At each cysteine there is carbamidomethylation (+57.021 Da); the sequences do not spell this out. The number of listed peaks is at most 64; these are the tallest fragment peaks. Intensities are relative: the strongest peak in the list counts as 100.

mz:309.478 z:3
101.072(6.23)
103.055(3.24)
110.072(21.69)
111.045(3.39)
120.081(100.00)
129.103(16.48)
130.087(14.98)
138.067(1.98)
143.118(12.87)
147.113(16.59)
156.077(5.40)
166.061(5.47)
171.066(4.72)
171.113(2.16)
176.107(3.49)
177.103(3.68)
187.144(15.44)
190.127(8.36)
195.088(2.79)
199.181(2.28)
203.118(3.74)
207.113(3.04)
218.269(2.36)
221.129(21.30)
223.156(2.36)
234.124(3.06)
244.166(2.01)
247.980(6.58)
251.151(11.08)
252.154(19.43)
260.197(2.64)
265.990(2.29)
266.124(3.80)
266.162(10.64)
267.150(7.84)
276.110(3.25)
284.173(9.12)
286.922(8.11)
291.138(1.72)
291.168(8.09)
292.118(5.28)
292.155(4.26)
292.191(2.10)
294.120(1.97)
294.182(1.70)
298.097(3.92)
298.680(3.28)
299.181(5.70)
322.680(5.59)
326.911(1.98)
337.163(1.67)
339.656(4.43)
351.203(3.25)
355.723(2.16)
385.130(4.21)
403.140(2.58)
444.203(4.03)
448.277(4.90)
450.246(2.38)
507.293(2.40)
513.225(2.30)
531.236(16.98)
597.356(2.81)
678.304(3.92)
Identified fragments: y1 147.11; y2 284.17; y3 444.20; y4 531.24; y4++ 266.12; y5 678.30; y5++ 339.66; y1-H2O 129.10; y1-NH3 130.09; y2-H2O 266.16; y4-H2O 513.23; a2 221.13; internal CH 298.10; internal SCH 385.13; imm H 110.07; imm F 120.08
Assignment: TFFSCHK
Reliability: near certain
Competing matches: nothing close
Modifications: only the fixed ones
Explained intensity: 53%
Bond coverage: 5 of 6
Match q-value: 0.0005
From protein: Retinoid-inducible serine carboxypeptidase (SCPEP1, Q9HB40)
Position in protein: 148-154
Neutral mass: 925.412 Da
Order taken from the database: T1-F2

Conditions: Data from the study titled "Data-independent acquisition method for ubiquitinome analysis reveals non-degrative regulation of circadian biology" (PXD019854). Biological source: Homo sapiens. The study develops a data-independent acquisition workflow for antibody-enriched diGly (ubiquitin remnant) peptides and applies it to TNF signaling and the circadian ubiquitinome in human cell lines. Lysis in SDC buffer, reduction/alkylation, trypsin/LysC digestion; basic reversed-phase fractionation into 96 fractions concatenated into pools; K-ε-GG antibody diGly enrichment; nanoLC (50 cm C18) on Q Exactive HF-X, DDA Top12 HCD for library. Conditions of this sample: strain: U2OS; material: cells; treatment: MG132 (proteasome inhibitor); dose: 10 µM; time: 4 h; medium: DMEM with 10% fetal bovine serum; extract: diGly (K-ε-GG) antibody enrichment; fraction: pool P2. Protein cleavage by trypsin. Fragmentation type: HCD.